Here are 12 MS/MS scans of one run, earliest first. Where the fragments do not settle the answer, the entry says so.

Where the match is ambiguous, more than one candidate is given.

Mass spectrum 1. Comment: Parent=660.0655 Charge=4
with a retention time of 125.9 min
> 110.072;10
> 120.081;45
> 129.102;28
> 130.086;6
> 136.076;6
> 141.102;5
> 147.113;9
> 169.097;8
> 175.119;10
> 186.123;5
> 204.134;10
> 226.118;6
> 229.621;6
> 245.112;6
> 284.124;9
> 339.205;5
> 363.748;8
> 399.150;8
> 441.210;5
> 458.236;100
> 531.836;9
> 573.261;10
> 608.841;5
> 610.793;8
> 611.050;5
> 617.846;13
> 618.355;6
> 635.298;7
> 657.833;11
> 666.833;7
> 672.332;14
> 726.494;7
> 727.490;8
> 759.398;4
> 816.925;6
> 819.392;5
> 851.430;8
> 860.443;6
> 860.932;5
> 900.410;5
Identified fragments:
y1	175.12
y4	458.24
y4(2+)	229.62
y5	573.26
y6	672.33
y7	819.39
b12(2+)	666.83
y4-17	441.21
b12-98(2+)	617.85
b12-18(2+)	657.83
b15-98(2+)	759.40
b16-98(2+)	816.93
b17-98(2+)	860.44
b17-18(2+)	900.41
int(PA-28)	141.10
int(PA)	169.10
int(PAD)	284.12
int(PADD)	399.15
immonium F	120.08
Assignment: VKRKPSVPDSAS(ph)PADDSFVDPGER with an M+1 precursor
Probability correct: 45%
Competing matches: VKRKPS(ph)VPDSASPADDSFVDPGER with an M+1 precursor, 25%; VKRKPSVPDS(ph)ASPADDSFVDPGER with an M+1 precursor, 15%
Protein match: SH2/SH3 adapter protein NCK1 (NCK1, P16333)
Position in protein: 80-103
Precursor neutral mass: 2636.233 Da (M+1 peak)

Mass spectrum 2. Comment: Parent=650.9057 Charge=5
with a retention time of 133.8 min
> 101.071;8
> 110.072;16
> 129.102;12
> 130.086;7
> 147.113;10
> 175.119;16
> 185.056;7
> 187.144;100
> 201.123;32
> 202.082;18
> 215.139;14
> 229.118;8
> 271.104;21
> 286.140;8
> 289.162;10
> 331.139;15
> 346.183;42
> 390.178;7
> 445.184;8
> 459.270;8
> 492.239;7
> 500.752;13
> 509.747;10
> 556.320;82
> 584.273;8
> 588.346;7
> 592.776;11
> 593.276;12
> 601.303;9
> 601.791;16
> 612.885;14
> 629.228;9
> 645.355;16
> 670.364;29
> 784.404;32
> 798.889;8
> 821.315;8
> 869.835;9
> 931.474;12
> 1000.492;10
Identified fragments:
y1	147.11
y6	645.36
y15(2+)	798.89
b2	215.14
y1-18	129.10
y1-17	130.09
a2	187.14
int(DLG)	286.14
immonium Q	101.07
immonium H	110.07
Assignment: TIDLGAAAHYTGDKAS(ph)PDQNASTHTPQSSVK with an M+2 precursor
Probability correct: 35%
Competing matches: TIDLGAAAHY(ph)TGDKASPDQNASTHTPQSSVK with an M+2 precursor, 10%
Precursor neutral mass: 3249.492 Da (M+2 peak)

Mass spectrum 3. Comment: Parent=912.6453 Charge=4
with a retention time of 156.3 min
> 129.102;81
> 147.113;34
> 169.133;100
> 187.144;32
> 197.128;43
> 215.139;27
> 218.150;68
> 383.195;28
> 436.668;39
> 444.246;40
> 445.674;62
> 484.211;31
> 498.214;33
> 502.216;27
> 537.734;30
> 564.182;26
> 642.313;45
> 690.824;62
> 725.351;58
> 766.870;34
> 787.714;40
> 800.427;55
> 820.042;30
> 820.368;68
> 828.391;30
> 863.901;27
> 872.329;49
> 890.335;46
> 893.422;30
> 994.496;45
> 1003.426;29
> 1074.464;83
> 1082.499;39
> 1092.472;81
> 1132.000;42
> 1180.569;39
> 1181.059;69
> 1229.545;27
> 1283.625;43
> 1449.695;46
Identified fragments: no assignments
Assignment: no reliable match
Precursor neutral mass: 3646.552 Da

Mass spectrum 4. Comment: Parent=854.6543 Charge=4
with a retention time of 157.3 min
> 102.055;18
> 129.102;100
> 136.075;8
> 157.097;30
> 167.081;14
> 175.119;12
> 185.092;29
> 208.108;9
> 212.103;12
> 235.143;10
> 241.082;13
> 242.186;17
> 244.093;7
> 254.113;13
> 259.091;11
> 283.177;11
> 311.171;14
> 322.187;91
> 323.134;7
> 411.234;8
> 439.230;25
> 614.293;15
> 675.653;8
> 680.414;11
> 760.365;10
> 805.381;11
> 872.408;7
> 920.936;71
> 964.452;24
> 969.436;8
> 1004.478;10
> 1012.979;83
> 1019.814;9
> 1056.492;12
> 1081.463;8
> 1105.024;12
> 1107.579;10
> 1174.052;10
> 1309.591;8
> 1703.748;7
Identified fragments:
y1	175.12
y2	322.19
y9	1081.46
y16(2+)	872.41
y17(2+)	920.94
y17(3+)	614.29
y18(2+)	964.45
y19(2+)	1012.98
y19(3+)	675.65
y20(2+)	1056.49
y21(2+)	1105.02
b2	242.19
b8	680.41
b13-98	1107.58
int(GV-28)	129.10
int(GV)	157.10
int(PS-18)	167.08
int(PS)	185.09
int(PGG)	212.10
int(EE-18)	241.08
int(EE)	259.09
int(KPG)	283.18
int(PGGV)	311.17
int(PGGVGA)	439.23
immonium E	102.06
Assignment: LKPGGVGAPSSSS(ph)PSPSPSARPGPPPSEEAMDFR with an M+2 precursor
Probability correct: 45%
Competing matches: LKPGGVGAPS(ph)SSSPSPSPSARPGPPPSEEAMDFR with an M+2 precursor, 20%; LKPGGVGAPSS(ph)SSPSPSPSARPGPPPSEEAMDFR with an M+2 precursor, 15%; LKPGGVGAPSSS(ph)SPSPSPSARPGPPPSEEAMDFR with an M+2 precursor, 15%
Protein match: Symplekin (SYMPK, Q92797)
Position in protein: 1159-1192
Precursor neutral mass: 3414.588 Da (M+2 peak)

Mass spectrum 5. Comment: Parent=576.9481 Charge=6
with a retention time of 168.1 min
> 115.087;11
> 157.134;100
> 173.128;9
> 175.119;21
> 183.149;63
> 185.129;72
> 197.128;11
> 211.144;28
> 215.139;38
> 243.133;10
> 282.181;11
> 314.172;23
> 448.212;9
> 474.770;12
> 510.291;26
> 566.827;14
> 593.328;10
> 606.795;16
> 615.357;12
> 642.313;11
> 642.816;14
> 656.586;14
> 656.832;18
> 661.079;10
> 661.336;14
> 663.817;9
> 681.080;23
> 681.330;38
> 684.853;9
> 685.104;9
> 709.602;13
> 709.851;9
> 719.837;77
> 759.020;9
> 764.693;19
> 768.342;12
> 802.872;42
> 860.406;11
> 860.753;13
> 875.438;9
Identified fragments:
y1	175.12
y4	448.21
y11(2+)	606.80
y13(2+)	719.84
b2	185.13
b3	314.17
b23(3+)	875.44
y15-98(2+)	802.87
a2	157.13
int(LP-28)	183.15
int(LP)	211.14
int(LE-28)	215.14
int(LE)	243.13
int(PLA)	282.18
Assignment: ALELPLAASSIPRPRT(ph)PS(ph)PESHRSPAEGSER with an M+1 precursor
Probability correct: 35%
Competing matches: ALELPLAAS(ph)SIPRPRTPS(ph)PESHRSPAEGSER with an M+1 precursor, 25%; ALELPLAASS(ph)IPRPRTPS(ph)PESHRSPAEGSER with an M+1 precursor, 20%
Protein match: Microtubule-associated protein 1S (MAP1S, Q66K74)
Position in protein: 623-653
Precursor neutral mass: 3455.645 Da (M+1 peak)

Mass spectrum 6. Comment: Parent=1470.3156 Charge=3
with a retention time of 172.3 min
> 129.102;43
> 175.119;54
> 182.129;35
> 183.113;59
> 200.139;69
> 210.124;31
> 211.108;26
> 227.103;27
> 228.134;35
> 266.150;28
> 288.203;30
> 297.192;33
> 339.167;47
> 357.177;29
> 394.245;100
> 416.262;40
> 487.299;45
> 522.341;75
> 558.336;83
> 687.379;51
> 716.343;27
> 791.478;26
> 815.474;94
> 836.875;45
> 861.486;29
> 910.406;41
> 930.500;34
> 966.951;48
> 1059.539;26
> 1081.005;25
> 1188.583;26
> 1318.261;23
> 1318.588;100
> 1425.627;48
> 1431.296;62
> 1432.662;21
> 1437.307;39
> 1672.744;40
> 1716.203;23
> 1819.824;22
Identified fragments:
y1	175.12
y2	288.20
y3	416.26
y4	487.30
y5	558.34
y6	687.38
y7	815.47
y8	930.50
y9	1059.54
y10	1188.58
y12(2+)	716.34
b2	228.13
b3	357.18
y15-98	1672.74
y15-98(2+)	836.88
y16-98	1819.82
y16-98(2+)	910.41
y17-98(2+)	966.95
y19-98(2+)	1081.01
b2-18	210.12
b2-17	211.11
b3-18	339.17
b8-17	861.49
a2	200.14
int(EP)	227.10
int(PPA)	266.15
int(PAK)	297.19
int(PPAK)	394.25
int(PPAKK)	522.34
Assignment: QVEPPAKKPATPAEDDEDDDIDLFGS(ph)DNEEEDKEAAQLR with an M+2 precursor
Probability correct: 90%
Competing matches: -
Calculated monoisotopic mass: 4405.9235 Da
Intensity explained: 72%
Protein match: Elongation factor 1-delta (EEF1D, P29692)
Position in protein: 137-175
Precursor neutral mass: 4407.925 Da (M+2 peak)

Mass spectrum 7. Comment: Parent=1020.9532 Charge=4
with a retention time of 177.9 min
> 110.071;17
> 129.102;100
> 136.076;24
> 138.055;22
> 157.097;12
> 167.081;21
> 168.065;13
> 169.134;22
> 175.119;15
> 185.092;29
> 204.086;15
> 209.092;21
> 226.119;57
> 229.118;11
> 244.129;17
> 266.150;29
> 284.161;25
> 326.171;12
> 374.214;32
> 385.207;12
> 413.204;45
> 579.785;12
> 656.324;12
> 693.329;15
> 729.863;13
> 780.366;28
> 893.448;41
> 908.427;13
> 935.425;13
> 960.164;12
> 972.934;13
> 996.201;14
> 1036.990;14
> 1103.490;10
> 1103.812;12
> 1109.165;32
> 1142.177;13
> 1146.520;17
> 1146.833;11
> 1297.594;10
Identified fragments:
y1	175.12
y3	374.21
y6	693.33
y7	780.37
y8	893.45
y10(2+)	579.79
y13(2+)	729.86
b2	244.13
b6	656.32
y17-98(2+)	908.43
y18-98(2+)	972.93
y19-98(2+)	1036.99
b2-18	226.12
int(PSV-18)	266.15
int(PSV)	284.16
int(VEP)	326.17
int(PSVE)	413.20
immonium H	110.07
immonium Y	136.08
Assignment: DKPSVEPVEEYDYEDLKESS(ph)NSVSNHQLSGFDQAR with an M+2 precursor
Probability correct: 30%
Competing matches: DKPSVEPVEEYDYEDLKES(ph)SNSVSNHQLSGFDQAR with an M+2 precursor, 30%; DKPSVEPVEEYDYEDLKESSNS(ph)VSNHQLSGFDQAR with an M+2 precursor, 20%; DKPSVEPVEEYDYEDLKESSNSVS(ph)NHQLSGFDQAR with an M+2 precursor, 10%
Protein match: HBS1-like protein (HBS1L, Q9Y450)
Position in protein: 46-80
Precursor neutral mass: 4079.784 Da (M+2 peak)

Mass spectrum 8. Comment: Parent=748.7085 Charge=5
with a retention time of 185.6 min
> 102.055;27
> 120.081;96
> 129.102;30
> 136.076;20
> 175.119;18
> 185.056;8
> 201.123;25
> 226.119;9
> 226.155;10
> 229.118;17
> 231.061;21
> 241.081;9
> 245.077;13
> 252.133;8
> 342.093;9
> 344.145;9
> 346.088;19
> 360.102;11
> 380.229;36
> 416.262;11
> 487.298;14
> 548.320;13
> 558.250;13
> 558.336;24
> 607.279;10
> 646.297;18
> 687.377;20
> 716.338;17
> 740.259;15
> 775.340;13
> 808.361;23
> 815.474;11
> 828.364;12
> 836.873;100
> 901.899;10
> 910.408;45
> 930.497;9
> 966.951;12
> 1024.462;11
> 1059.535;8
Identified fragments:
y1	175.12
y3	416.26
y4	487.30
y5	558.34
y6	687.38
y7	815.47
y8	930.50
y9	1059.54
y12(2+)	716.34
b2	226.16
b6	646.30
b7	775.34
b13(2+)	740.26
y14-98(2+)	808.36
y15-98(2+)	836.87
y16-98(2+)	910.41
y17-98(2+)	966.95
y18-98(2+)	1024.46
b4-98	380.23
b6-98	548.32
int(DI-28)	201.12
int(DI)	229.12
int(DD)	231.06
int(ED)	245.08
int(EDD-18)	342.09
int(DDI)	344.15
int(DDD)	346.09
int(EDD)	360.10
immonium E	102.06
immonium F	120.08
Assignment: KPAT(ph)PAEDDEDDDIDLFGS(ph)DNEEEDKEAAQLR with an M+2 precursor
Probability correct: 99%
Competing matches: -
Calculated monoisotopic mass: 3736.4826 Da
Intensity explained: 84%
Protein match: Elongation factor 1-delta (EEF1D, P29692)
Position in protein: 144-175
Precursor neutral mass: 3738.506 Da (M+2 peak)

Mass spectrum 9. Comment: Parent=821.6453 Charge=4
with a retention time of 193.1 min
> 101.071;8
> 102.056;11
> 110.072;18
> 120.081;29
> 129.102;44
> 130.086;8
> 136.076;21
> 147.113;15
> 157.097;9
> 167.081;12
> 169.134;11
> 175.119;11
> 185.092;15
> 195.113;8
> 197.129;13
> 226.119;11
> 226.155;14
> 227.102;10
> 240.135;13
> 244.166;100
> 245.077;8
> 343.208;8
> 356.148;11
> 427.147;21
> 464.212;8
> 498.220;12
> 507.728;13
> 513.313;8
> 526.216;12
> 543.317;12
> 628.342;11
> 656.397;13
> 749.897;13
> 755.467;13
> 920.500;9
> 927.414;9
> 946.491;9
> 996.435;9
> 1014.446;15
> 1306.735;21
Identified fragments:
y1	147.11
y2	244.17
y5	543.32
y6	656.40
y7	755.47
y12	1306.74
y16(2+)	920.50
b4	513.31
b5	628.34
y1-18	129.10
y1-17	130.09
y2-18	226.16
b8-98	927.41
b8-98(2+)	464.21
b9-98	1014.45
b9-98(2+)	507.73
int(SP-28)	157.10
int(SP-18)	167.08
int(PV-28)	169.13
int(SP)	185.09
int(PV)	197.13
int(PE)	227.10
int(PEE)	356.15
immonium E	102.06
immonium F	120.08
Assignment: RKLDDDS(ph)DSPSFFEEKPEEPVVLALDPK with an M+1 precursor
Probability correct: 75%
Competing matches: RKLDDDSDS(ph)PSFFEEKPEEPVVLALDPK with an M+1 precursor, 15%
Protein match: Activity-dependent neuroprotector homeobox protein (ADNP, Q9H2P0)
Position in protein: 730-757
Precursor neutral mass: 3282.552 Da (M+1 peak)

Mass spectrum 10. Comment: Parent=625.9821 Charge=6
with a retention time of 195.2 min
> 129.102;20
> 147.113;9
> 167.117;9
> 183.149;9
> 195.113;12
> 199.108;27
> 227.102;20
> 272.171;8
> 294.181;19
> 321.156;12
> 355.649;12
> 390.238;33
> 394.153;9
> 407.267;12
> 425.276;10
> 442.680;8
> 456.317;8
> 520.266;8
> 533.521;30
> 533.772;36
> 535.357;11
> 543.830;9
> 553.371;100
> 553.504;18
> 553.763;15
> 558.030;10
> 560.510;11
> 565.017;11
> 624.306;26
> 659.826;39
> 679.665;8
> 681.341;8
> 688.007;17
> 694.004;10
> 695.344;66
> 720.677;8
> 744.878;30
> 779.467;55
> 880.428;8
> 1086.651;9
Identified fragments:
y1	147.11
y4	456.32
y5	553.37
y7	779.47
y7(2+)	390.24
y10	1086.65
y10(2+)	543.83
b11(2+)	624.31
b12(2+)	659.83
b13(2+)	695.34
b14(2+)	744.88
y1-18	129.10
b17-98(2+)	880.43
int(PP-28)	167.12
int(PP)	195.11
int(PE-28)	199.11
int(PE)	227.10
int(PPV)	294.18
int(PPVL)	407.27
Assignment: KPSKYPLC(cam)SADAAVSTT(ph)PPGS(ph)PPPPPPLPEPPVLK with an M+1 precursor
Probability correct: 60%
Competing matches: KPSKYPLC(cam)SADAAVS(ph)TTPPGS(ph)PPPPPPLPEPPVLK with an M+1 precursor, 15%; KPSKYPLC(cam)SADAAVST(ph)TPPGS(ph)PPPPPPLPEPPVLK with an M+1 precursor, 10%
Protein match: Death-inducer obliterator 1 (DIDO1, Q9BTC0)
Position in protein: 1240-1274
Precursor neutral mass: 3749.849 Da (M+1 peak)

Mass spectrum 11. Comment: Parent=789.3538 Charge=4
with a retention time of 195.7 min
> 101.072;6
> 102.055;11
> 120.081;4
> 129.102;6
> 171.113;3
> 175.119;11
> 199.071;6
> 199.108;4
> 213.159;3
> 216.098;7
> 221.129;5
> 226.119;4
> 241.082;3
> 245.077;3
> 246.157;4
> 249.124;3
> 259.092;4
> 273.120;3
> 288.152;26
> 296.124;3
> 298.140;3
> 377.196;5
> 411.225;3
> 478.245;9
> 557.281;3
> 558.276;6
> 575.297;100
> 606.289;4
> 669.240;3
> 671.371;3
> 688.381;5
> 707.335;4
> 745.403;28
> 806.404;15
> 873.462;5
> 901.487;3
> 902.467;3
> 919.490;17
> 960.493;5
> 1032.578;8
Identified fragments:
y1	175.12
y2	246.16
y3	377.20
y4	478.25
y5	575.30
y5(2+)	288.15
y6	688.38
y7	745.40
y8	873.46
y9	960.49
b2	249.12
b5	606.29
b6	707.34
b7	806.40
b8	919.49
b9	1032.58
y5-18	557.28
y5-17	558.28
b8-18	901.49
b8-17	902.47
a2	221.13
int(GL)	171.11
int(PT)	199.11
int(VI)	213.16
int(SQ)	216.10
int(EE-18)	241.08
int(ED)	245.08
int(EE)	259.09
int(SQG)	273.12
immonium Q	101.07
immonium E	102.06
immonium F	120.08
Assignment: TFNKDTVIIVS(ph)EPS(ph)EDEESQGLPTMAR with an M+1 precursor
Probability correct: 95%
Competing matches: -
Calculated monoisotopic mass: 3152.3662 Da
Intensity explained: 91%
Protein match: SWI/SNF-related matrix-associated actin-dependent regulator of chromatin subfamily A containing DEAD/H box 1 (SMARCAD1, Q9H4L7)
Position in protein: 114-140
Precursor neutral mass: 3153.386 Da (M+1 peak)

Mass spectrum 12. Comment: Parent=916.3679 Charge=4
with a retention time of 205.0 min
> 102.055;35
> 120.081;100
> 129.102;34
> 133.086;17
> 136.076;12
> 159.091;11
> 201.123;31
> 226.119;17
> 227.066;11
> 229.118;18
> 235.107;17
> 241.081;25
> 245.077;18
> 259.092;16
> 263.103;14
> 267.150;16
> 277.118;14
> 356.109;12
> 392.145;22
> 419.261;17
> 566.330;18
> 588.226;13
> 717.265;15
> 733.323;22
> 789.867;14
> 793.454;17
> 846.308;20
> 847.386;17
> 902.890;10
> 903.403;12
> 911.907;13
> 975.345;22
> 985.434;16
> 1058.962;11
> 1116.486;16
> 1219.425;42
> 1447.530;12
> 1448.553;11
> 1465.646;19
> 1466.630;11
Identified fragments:
y4	419.26
y5	566.33
y8	793.45
b5	588.23
b6	717.27
b7	846.31
b8	975.35
b10	1219.43
b12	1447.53
y1-18	129.10
y14-98	1465.65
y14-98(2+)	733.32
y15-98(2+)	789.87
y16-98(2+)	847.39
y17-98(2+)	911.91
y18-98(2+)	985.43
y19-98(2+)	1058.96
y20-98(2+)	1116.49
b2-18	226.12
int(DI-28)	201.12
int(DE-18)	227.07
int(DI)	229.12
int(DF-28)	235.11
int(EE-18)	241.08
int(DE)	245.08
int(EE)	259.09
int(DF)	263.10
int(FE)	277.12
int(FED)	392.15
immonium E	102.06
immonium F	120.08
Assignment: KDDNDEEEEDIDFFEDIDS(ph)DEDEGGLFGSKK with an M+1 precursor
Probability correct: 99%
Competing matches: -
Calculated monoisotopic mass: 3660.4312 Da
Intensity explained: 86%
Protein match: U3 small nucleolar ribonucleoprotein protein MPP10 (MPHOSPH10, O00566)
Position in protein: 224-254
Precursor neutral mass: 3661.442 Da (M+1 peak)

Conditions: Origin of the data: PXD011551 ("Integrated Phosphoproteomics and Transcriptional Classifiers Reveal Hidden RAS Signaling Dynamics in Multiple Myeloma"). The origin of the sample is Homo sapiens. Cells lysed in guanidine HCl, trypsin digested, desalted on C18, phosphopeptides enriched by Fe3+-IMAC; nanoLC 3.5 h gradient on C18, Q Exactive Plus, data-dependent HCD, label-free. Cleaved with trypsin. Acquired on Q Exactive Plus with HCD.